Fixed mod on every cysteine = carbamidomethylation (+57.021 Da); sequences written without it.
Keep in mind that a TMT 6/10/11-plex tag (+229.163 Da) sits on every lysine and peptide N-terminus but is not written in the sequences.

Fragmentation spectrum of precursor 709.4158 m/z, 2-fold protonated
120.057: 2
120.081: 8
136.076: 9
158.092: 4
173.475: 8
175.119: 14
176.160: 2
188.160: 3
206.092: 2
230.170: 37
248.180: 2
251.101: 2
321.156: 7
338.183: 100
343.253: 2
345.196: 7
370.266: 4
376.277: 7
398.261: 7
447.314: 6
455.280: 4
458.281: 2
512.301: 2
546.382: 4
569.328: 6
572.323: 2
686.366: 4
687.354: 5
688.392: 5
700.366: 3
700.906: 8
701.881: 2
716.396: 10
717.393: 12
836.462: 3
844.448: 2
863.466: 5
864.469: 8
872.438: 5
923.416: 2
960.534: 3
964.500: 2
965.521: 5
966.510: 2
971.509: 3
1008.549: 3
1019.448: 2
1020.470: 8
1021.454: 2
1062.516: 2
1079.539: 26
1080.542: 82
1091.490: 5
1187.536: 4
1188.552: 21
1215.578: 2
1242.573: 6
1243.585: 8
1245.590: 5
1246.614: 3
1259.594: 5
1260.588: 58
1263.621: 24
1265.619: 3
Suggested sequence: DINNWVAK
Certainty: fairly high
Not ruled out: none in contention
Modified residues: only the fixed ones | Calculated monoisotopic mass: 1416.8131 Da | Precursor mass error: +2.8 ppm | Backbone bonds with an ion: 7 of 7 | Protein: Uncharacterized protein (CHLRE_05g243800v5, A8I5A0) | Protein positions: 112-119 | Organism: Chlamydomonas reinhardtii | Observed mass: 1416.817 Da | Order not fixed by the main ion series: none
Assigned peaks: y1 376.28 | y2 447.31 | y3 546.38 | y6 960.53 | b1 345.20 | b2 458.28 | b3 572.32 | b4 686.37 | b5 872.44 | b6 971.51 | a5 844.45 | precursor-NH3^2 700.91 | whole tag 230.17

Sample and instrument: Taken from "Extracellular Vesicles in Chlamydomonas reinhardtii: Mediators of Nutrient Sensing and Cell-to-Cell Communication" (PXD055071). Sampled organism(s): Chlamydomonas reinhardtii. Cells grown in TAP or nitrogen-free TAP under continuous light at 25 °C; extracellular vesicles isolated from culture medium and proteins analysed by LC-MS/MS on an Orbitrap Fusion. The sample: material: extracellular vesicles from culture medium. The digestion used trypsin. Recorded with HCD fragmentation (instrument: Orbitrap Fusion).